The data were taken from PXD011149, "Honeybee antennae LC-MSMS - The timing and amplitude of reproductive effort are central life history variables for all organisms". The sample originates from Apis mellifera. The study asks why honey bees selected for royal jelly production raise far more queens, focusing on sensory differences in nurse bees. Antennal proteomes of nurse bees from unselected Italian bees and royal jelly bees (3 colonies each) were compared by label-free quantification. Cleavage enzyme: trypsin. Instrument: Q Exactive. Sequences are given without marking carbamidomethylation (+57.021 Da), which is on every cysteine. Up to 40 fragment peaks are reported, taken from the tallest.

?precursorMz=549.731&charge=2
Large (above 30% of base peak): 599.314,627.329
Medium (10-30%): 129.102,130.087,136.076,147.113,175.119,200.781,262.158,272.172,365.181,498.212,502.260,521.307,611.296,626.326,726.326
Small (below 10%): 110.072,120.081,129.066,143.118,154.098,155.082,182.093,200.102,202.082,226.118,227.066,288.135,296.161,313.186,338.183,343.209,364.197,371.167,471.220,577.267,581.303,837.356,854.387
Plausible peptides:
* EDQDLCYR: 99%
Molecular formula: C44H67N13O18S
Calculated mass: 1097.4448 Da
Bonds covered: 6 of 7
Protein match: CCHC-type zinc finger protein CG3800 (725076, A0A7M7FYJ8)
Protein positions: 61-68
Protein's organism: Apis mellifera
Observed mass: 1097.447 Da
Residues whose order the peaks leave open: E1-D2
Marked peaks:
m/z 175.119: y(1)
m/z 726.326: y(5)
m/z 136.076: immonium Y
m/z 498.212: y(3)
m/z 611.296: y(4)
m/z 837.356: y(6)-NH3
m/z 227.066: b(2)-H2O
m/z 854.387: y(6)
m/z 338.183: y(2)